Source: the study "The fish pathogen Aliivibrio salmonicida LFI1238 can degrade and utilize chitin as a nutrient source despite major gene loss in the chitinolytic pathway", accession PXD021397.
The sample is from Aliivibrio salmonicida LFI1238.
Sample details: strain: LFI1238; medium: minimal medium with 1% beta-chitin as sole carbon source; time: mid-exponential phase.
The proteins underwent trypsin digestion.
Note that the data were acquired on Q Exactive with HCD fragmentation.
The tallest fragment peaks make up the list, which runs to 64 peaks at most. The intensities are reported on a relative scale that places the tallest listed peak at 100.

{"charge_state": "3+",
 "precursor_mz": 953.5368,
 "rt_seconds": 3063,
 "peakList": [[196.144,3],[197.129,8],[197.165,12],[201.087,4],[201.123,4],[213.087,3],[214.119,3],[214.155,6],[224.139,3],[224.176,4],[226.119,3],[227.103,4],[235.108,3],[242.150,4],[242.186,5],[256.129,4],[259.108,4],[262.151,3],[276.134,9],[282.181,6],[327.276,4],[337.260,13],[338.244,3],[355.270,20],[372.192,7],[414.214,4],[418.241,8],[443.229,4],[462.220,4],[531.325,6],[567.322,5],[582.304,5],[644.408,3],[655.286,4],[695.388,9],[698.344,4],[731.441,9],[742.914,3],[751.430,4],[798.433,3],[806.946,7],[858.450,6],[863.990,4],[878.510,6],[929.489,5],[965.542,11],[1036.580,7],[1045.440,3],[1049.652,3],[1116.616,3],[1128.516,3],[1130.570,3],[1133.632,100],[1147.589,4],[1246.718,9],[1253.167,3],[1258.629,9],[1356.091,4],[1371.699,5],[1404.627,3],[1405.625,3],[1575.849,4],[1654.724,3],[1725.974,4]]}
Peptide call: KLIPALYHLYASNQLPASFSILGVSR
Posterior probability: 99%
PTMs: none
Molecular formula: C134H212N34O35
Calculated mass: 2857.5854 Da
Mass error: +1.1 ppm
Bonds covered: 15 of 25
From protein: Glucose-6-phosphate 1-dehydrogenase (zwf, B6ERV7)
Organism: Aliivibrio salmonicida
Matched peaks: 201.123 is internal SI, 214.155 is internal QL-CO, 224.176 is b2-H2O, 235.108 is internal YA, 242.150 is internal QL, 242.186 is b2, 256.129 is internal PAS, 262.151 is y2, 282.181 is internal IPA, 327.276 is a3, 337.260 is b3-H2O, 338.244 is b3-NH3, 355.270 is b3, 414.214 is internal LYH, 418.241 is y4, 443.229 is internal SNQL, 531.325 is y5, 567.322 is y11^2+, 582.304 is internal PALYH, 644.408 is y6, 695.388 is internal PALYHL, 731.441 is y7, 742.914 is b13^2+, 798.433 is b14-NH3^2+, 806.946 is b14^2+, 878.510 is y8, 965.542 is y9, 1036.580 is y10, 1049.652 is b9, 1133.632 is y11, 1246.718 is y12, 1575.849 is y15, 1725.974 is b15